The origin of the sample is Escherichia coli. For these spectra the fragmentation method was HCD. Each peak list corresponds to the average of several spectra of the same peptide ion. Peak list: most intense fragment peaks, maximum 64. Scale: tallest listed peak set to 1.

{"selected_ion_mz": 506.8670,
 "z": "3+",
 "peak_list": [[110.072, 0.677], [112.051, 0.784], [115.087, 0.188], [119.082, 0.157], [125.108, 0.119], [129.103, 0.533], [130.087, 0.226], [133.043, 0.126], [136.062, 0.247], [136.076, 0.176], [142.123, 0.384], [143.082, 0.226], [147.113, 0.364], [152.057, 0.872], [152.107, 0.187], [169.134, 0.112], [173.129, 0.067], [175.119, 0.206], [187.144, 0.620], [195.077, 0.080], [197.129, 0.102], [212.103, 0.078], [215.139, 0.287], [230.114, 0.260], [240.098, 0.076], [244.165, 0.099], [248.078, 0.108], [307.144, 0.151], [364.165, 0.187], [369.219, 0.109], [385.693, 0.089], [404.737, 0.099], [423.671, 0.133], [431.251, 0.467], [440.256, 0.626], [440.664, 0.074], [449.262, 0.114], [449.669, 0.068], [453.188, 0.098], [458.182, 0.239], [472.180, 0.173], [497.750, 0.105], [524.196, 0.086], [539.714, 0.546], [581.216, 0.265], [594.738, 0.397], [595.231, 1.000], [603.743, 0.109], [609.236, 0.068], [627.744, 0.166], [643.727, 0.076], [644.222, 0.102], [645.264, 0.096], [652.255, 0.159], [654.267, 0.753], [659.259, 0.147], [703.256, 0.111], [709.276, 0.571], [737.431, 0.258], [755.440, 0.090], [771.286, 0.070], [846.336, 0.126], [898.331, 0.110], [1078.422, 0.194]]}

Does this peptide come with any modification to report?
Yes (phosphorylation on S5, carbamidomethylation on C10 and carbamidomethylation on C12).

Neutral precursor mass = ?
The m/z less the proton mass (1.00728), all multiplied by 3, is 1517.579 Da.

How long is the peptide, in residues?
A total of 13 residues.

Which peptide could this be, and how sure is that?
{"LTQYS(ph)HGAGC(cam)GC(cam)K": "99%"}

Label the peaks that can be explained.
- 147.11: y1
- 307.14: y2
- 364.17: y3
- 524.20: y4
- 581.22: y5
- 652.26: y6
- 709.28: y7
- 846.34: y8
- 423.67: y8^2
- 703.26: y12^2
- 215.14: b2
- 129.10: y1-H2O
- 130.09: y1-NH3
- 458.18: y9-H3PO4^2
- 1078.42: y10-H3PO4
- 539.71: y10-H3PO4^2
- 603.74: y11-H3PO4^2
- 643.73: y11-H2O^2
- 644.22: y11-NH3^2
- 654.27: y12-H3PO4^2
- 197.13: b2-H2O
- 187.14: a2
- 212.10: internal-TQ-H2O
- 230.11: internal-TQ
- 110.07: imm(H)
- 133.04: imm(C(cam))
- 136.08: imm(Y)

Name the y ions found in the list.
y1, y2, y3, y4, y5, y6, y7, y8 and y12.

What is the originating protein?
Selenide, water dikinase (selD, P16456), residues 8 to 20.

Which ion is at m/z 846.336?
The identity of the m/z 846.336 peak is y8: the last 8 residues (HGAGCGCK), charge 1+.

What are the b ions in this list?
b2.